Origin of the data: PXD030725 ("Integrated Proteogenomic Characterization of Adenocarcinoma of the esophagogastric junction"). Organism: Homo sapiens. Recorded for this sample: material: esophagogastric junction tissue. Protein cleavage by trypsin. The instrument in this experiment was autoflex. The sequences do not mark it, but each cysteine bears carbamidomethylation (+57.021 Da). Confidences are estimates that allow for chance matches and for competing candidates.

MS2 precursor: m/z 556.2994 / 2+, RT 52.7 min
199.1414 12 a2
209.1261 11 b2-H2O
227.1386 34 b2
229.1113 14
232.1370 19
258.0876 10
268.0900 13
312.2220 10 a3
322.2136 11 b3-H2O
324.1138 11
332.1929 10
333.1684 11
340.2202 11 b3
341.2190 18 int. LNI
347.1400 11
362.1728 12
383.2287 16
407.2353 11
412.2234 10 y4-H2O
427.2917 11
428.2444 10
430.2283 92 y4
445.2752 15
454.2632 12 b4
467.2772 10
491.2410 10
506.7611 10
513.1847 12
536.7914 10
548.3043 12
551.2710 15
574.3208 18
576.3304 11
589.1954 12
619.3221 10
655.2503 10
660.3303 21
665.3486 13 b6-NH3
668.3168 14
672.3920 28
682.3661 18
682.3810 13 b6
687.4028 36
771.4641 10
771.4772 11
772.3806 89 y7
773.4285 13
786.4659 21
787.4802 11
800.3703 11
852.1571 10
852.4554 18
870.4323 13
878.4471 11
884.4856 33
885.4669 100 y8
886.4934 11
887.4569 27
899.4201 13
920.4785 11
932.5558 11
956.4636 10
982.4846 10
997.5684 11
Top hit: [+26.0157]-LSLNIDPDAK
Reliability: long shot, 35%
Observed mass: 1110.584 Da